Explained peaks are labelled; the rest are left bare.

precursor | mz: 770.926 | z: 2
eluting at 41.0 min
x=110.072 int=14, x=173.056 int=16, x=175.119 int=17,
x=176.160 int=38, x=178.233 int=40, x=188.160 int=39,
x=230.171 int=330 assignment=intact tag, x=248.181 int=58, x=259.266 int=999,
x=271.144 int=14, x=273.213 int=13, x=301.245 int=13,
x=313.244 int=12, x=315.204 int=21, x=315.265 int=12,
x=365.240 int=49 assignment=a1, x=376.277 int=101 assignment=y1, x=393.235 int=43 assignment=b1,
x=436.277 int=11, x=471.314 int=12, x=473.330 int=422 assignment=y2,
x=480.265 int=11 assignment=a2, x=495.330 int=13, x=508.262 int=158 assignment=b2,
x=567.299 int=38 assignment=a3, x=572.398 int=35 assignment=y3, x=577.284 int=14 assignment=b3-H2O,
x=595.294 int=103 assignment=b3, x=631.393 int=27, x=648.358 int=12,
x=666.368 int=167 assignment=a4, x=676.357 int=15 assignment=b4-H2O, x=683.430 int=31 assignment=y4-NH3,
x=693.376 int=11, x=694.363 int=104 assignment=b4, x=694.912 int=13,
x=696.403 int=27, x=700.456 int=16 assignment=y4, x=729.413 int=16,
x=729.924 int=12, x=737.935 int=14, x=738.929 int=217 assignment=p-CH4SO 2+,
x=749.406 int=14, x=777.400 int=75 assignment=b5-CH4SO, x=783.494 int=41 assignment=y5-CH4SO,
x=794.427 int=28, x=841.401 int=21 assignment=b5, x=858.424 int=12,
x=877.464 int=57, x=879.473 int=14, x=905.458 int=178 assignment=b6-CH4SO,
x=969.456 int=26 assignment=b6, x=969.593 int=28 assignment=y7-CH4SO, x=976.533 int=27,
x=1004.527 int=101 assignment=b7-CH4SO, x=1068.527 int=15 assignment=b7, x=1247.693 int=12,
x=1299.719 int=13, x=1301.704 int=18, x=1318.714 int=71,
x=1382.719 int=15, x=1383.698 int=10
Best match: (+229.16)-YDSVM(+15.99)QVPK(+229.16) (99%)
Molecular formula: C63[13C]8H115N13[15N]2O20S | Matched intensity: 57% | Bonds covered: 8 of 8 | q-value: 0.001 | From protein: Large ribosomal subunit protein uL5 (rplE, P12877) | Location: 22-30 | Neutral mass: 1539.837 Da | Termini: one end was not made by the enzyme | Order not fixed by the main ion series: none

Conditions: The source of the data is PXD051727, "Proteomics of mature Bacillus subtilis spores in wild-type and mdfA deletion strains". Sample source (organism): Bacillus subtilis PY79. Spores lysed in 8 M urea, reduced with TCEP, alkylated with chloroacetamide, digested with LysC and trypsin, C18 desalted, TMT10plex labelled, high-pH reversed-phase fractionated into 8 fractions; nano-UPLC C18 with Orbitrap Fusion Lumos HCD data-dependent acquisition. Sample details: strain: PY79; material: mature spores; extract: high pH reversed-phase peptide fraction; fraction: 3. Digest: trypsin.